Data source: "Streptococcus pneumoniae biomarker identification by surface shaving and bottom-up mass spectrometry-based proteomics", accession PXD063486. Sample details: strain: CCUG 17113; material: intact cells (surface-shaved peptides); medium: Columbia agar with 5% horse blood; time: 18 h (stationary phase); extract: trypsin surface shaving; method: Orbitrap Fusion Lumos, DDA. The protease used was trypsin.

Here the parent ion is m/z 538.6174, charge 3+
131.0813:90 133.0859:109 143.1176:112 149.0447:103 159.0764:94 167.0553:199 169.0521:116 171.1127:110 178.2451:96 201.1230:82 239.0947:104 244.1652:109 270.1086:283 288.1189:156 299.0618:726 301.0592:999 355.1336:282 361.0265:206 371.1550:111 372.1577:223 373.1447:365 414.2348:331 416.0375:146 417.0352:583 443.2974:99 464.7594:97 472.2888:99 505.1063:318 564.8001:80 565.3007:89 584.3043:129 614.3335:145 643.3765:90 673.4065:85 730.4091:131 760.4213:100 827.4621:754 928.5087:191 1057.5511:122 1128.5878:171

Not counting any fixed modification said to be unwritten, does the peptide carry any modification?
None.

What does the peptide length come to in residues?
16 residues long.

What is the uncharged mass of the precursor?
1612.830 Da, found by subtracting 1.00728 from the m/z and multiplying the difference by 3.

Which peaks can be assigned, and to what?
y2 +PK at 244.1652; y4 +AK at 443.2974; y6 +AE at 643.3765; y7 +S at 730.4091; y8 +P at 827.4621; y8^2 at 414.2348; y9 +T at 928.5087; y9^2 at 464.7594; y10 +E at 1057.5511; y11 +A at 1128.5878; y11^2 at 564.8001; y12^2 +V at 614.3335; b2 +AS at 159.0764; b3 +E at 288.1189; b3-H2O at 270.1086; a2 at 131.0813; internal PSAEAK at 584.3043; y11^2 iso1 at 565.3007

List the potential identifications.
ASEVVAETPSAEAKPK (99%)

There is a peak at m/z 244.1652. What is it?
For m/z 244.1652, the assignment is y2: the last 2 residues (PK), charge 1+.

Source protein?
Endo-beta-N-acetylglucosaminidase (strH_1, A0A4J2DUN2), residues 116 to 131; it is shared, with other genes numbering 10.